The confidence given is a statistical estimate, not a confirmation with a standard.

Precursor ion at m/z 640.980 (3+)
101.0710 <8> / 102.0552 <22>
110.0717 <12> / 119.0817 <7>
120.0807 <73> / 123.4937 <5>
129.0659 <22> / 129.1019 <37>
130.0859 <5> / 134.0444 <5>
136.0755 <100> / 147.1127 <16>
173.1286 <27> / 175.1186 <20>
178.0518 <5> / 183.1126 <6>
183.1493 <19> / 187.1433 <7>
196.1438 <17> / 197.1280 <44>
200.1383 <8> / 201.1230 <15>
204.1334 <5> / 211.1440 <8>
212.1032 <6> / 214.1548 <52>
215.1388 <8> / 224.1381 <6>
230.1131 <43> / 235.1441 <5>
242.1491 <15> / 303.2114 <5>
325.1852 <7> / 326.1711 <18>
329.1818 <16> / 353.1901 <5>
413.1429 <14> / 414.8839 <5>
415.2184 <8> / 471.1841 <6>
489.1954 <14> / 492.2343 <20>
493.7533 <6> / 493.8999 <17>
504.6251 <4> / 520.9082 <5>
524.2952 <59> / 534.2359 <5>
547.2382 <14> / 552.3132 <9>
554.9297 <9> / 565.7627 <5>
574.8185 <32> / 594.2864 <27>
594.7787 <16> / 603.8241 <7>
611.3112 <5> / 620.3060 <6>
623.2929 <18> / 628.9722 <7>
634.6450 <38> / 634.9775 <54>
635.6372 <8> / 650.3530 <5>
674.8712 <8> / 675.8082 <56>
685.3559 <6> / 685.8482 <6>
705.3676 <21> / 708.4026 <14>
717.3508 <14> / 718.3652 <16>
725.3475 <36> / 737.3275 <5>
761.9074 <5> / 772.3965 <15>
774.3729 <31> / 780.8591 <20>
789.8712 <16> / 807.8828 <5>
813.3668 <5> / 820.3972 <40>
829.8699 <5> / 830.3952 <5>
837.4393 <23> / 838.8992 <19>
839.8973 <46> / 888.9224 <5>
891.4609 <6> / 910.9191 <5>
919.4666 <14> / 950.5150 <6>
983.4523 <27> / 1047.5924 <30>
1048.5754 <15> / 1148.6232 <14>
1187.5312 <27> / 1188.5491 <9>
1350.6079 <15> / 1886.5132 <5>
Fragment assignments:
- y1, 147.1127
- y2, 303.2114
- y5, 705.3676
- y5²⁺, 353.1901
- y6, 820.3972
- y7, 983.4523
- y7²⁺, 492.2343
- y8²⁺, 565.7627
- y9, 1187.5312
- y9²⁺, 594.2864
- y10, 1350.6079
- y10²⁺, 675.8082
- y11²⁺, 725.3475
- y13²⁺, 839.8973
- b2, 242.1491
- y1-H2O, 129.1019
- y1-NH3, 130.0859
- y3-NH3²⁺, 200.1383
- y12-NH3²⁺, 780.8591
- b2-H2O, 224.1381
- b3-H2O, 325.1852
- b3-NH3, 326.1711
- b5-H2O, 552.3132
- b7-H2O, 772.3965
- b8-H2O, 919.4666
- a1, 101.0710
- a2, 214.1548
- p-H2O³⁺, 634.6450
- p-NH3³⁺, 634.9775
- int IT-CO, 187.1433
- int IT-H2O, 197.1280
- int TQ-H2O, 212.1032
- int IT, 215.1388
- int TQ, 230.1131
- int TQV, 329.1818
- E immonium, 102.0552
- F immonium, 120.0807
- Y immonium, 136.0755
Match: QITQVYGFYDEC(+57.02)LRK via the M+1 peak (strong)
Molecular formula: C86H130N22O26S
Backbone bonds with an ion: 10 of 14
Observed mass: 1919.918 Da (M+1 peak)
Residues the ladder does not order: Q1-I2, T3-Q4, E11-L13

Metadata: Organism of origin: Homo sapiens. Secretome and extracellular vesicle proteins from AML blast cultures were analysed by LC-MS/MS on a Q Exactive. Conditions of this sample: clinical group: acute myeloid leukemia; method: Q Exactive LC-MS/MS. Protease used: trypsin. Which fragmentation method? HCD.